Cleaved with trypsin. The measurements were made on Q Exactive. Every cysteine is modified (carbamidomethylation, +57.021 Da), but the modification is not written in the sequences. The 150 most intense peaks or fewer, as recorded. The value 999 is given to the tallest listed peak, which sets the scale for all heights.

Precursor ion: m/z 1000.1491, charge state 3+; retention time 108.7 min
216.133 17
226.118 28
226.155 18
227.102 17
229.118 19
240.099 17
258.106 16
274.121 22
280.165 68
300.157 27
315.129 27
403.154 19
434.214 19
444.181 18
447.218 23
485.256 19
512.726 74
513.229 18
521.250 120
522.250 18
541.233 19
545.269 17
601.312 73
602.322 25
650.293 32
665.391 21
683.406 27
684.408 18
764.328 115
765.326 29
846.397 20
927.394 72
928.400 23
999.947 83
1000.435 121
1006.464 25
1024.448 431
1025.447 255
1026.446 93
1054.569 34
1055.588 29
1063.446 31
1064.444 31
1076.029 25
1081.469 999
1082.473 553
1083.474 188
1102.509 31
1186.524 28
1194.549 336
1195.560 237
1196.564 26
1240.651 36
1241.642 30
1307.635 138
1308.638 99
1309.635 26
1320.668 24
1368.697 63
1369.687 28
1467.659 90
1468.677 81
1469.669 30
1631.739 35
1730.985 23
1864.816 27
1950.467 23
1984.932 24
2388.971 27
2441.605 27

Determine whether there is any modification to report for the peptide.
Nope.

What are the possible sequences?
SKAPVTVEELGEQYCLLGPYNESCVR
Estimated confidence: 0.99

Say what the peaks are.
| m/z | ion |
|---|---|
| 434.214 | y3 |
| 521.250 | y4 |
| 650.293 | y5 |
| 764.328 | y6 |
| 927.394 | y7 |
| 1024.448 | y8 |
| 512.726 | y8^2 |
| 1081.469 | y9 |
| 541.233 | y9^2 |
| 1194.549 | y10 |
| 1307.635 | y11 |
| 1467.659 | y12 |
| 216.133 | b2 |
| 683.406 | b7 |
| 1054.569 | b10 |
| 1240.651 | b12 |
| 1368.697 | b13 |
| 846.397 | b15^2 |
| 1063.446 | y9-H2O |
| 1064.444 | y9-NH3 |
| 665.391 | b7-H2O |
| 229.118 | internal VE |
| 240.099 | internal EQ-H2O |
| 258.106 | internal EQ |
| 274.121 | internal CL |
| 315.129 | internal GEQ |
| 513.229 | y8^2 13C |
| 522.250 | y4 13C |
| 684.408 | b7 13C |
| 765.326 | y6 13C |
| 928.400 | y7 13C |
| 1025.447 | y8 13C |
| 1026.446 | y8 13C2 |
| 1082.473 | y9 13C |
| 1083.474 | y9 13C2 |
| 1195.560 | y10 13C |
| 1196.564 | y10 13C2 |
| 1308.638 | y11 13C |
| 1309.635 | y11 13C2 |

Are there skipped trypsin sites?
1, after K2.

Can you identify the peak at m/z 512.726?
m/z 512.726 represents y8^2, namely the last 8 residues (PYNESCVR), charge 2+.